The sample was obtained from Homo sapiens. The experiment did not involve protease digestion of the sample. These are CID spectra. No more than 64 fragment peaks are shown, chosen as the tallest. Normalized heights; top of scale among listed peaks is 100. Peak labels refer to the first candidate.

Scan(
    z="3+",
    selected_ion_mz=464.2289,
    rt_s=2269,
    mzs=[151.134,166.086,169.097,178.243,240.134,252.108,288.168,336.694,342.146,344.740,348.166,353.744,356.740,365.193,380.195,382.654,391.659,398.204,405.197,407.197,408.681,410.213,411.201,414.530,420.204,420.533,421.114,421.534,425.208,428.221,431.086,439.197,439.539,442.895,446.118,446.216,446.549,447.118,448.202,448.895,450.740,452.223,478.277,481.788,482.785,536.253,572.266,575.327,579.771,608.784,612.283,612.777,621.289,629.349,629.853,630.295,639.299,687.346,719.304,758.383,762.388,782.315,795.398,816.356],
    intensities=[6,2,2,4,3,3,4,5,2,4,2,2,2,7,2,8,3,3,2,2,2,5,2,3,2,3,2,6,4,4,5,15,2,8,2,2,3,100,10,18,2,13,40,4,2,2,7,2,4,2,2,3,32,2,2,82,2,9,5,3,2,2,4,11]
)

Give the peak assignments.
572.266 y5 | 719.304 y6 +M(ox) | 816.356 y7 +P | 408.681 y7 2+ | 252.108 b2 +NH | 365.193 b3 +I | 478.277 b4 +L | 575.327 b5 +P | 288.168 b5 2+ | 336.694 b6 2+ +P | 410.213 b7 2+ +M(ox) | 536.253 b9 2+ +DH | 579.771 b10 2+ +S | 630.295 b11 2+ +T | 448.202 y8-H2O 2+ | 348.166 b3-NH3 | 621.289 b11-H2O 2+ | 442.895 precursor-CH4SO 3+ | 342.146 int. PPM(ox)

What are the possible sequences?
NHILPPM(ox)DHSTI
Est. probability: 0.99

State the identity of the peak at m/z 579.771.
That's b10 2+ at m/z 579.771, in other words the first 10 residues (NHILPPMDHS), charge 2+.

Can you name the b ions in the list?
b2, b3, b4, b5, b6, b7, b9, b10 and b11.

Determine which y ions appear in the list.
y5, y6 and y7.

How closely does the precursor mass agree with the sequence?
Calc. m/z 464.2310, error -4.5 ppm.